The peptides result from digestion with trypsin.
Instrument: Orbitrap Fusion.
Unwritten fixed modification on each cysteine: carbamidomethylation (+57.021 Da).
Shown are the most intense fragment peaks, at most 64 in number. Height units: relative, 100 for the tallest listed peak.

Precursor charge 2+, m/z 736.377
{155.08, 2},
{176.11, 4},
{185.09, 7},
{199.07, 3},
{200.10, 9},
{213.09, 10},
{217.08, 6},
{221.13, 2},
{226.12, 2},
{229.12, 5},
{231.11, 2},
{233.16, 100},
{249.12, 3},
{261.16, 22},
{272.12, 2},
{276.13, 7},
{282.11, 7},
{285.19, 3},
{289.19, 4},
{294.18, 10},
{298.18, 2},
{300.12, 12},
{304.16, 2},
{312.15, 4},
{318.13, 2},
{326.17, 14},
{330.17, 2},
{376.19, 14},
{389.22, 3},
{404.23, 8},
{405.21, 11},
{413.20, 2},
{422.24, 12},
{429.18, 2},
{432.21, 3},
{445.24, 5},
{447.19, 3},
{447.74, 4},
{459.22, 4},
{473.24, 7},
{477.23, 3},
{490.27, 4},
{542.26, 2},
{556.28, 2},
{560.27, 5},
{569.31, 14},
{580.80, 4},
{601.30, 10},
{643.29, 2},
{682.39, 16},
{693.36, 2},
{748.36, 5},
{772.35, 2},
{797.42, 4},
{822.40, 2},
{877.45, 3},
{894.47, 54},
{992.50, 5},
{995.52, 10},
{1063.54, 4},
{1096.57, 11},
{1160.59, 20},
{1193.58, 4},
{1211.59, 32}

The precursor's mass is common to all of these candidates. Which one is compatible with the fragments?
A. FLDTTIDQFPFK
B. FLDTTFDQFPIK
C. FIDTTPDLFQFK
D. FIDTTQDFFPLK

C. The counts of b and y ions that match are 9 for A, 8 for B, 13 for C and 8 for D.

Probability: 0.99
Annotation: 185.09 internal PD-CO, 199.07 internal DT-H2O, 213.09 internal PD, 217.08 internal DT, 229.12 internal ID, 233.16 a2+, 261.16 b2+, 276.13 internal FQ, 294.18 y2+, 300.12 internal DTT-H2O, 312.15 internal IDT-H2O, 318.13 internal DTT, 326.17 internal PDL, 330.17 internal IDT, 376.19 b3+, 389.22 internal LFQ, 404.23 y3-H2O+, 405.21 y3-NH3+, 422.24 y3+, 447.74 y7++, 459.22 b4-H2O+, 473.24 internal PDLF, 477.23 b4+, 560.27 b5-H2O+, 569.31 y4+, 601.30 internal PDLFQ, 682.39 y5+, 748.36 internal PDLFQF, 772.35 b7-H2O+, 797.42 y6+, 877.45 y7-NH3+, 894.47 y7+, 995.52 y8+, 1096.57 y9+, 1193.58 y10-H2O+, 1211.59 y10+
Further peaks fit a co-eluting peptide: AGALPAGLEFLEER/2 at m/z 736.89, with 200.10 b3+, 304.16 y2+, 693.36 y5+, 822.40 y6+, 992.50 y8+, 1063.54 y9+, 1160.59 y10+